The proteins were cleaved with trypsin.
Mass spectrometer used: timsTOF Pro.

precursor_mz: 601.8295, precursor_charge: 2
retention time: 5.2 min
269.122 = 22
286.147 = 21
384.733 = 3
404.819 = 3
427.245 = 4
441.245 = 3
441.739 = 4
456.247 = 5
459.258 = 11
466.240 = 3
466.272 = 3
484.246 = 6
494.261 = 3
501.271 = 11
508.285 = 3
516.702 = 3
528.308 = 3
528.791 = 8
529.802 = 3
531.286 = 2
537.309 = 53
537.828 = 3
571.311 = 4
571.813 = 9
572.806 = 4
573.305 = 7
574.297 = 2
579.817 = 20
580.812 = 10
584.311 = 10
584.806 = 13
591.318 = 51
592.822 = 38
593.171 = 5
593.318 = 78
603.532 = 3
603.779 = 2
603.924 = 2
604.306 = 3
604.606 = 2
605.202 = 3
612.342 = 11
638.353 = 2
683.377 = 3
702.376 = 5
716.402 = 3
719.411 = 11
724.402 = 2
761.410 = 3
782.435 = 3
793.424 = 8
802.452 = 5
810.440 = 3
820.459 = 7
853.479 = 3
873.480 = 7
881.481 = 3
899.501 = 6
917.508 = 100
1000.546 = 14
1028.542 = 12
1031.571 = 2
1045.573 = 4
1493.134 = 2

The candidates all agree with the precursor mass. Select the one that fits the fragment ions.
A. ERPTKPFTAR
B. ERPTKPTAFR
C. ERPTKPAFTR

B = ERPTKPTAFR.

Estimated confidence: very high
Assigned peaks: {"269.122": "b2-NH3", "286.147": "b2", "441.245": "b8++", "459.258": "y8++", "466.240": "b4-H2O", "484.246": "b4", "528.308": "y9-H2O++", "528.791": "y9-NH3++", "537.309": "y9++", "573.305": "y5-H2O", "574.297": "y5-NH3", "591.318": "y5", "592.822": "p-H2O++", "593.318": "p-NH3++", "612.342": "b5", "719.411": "y6", "802.452": "y7-H2O", "810.440": "b7", "820.459": "y7", "853.479": "a8", "881.481": "b8", "899.501": "y8-H2O", "917.508": "y8", "1000.546": "a9", "1028.542": "b9"}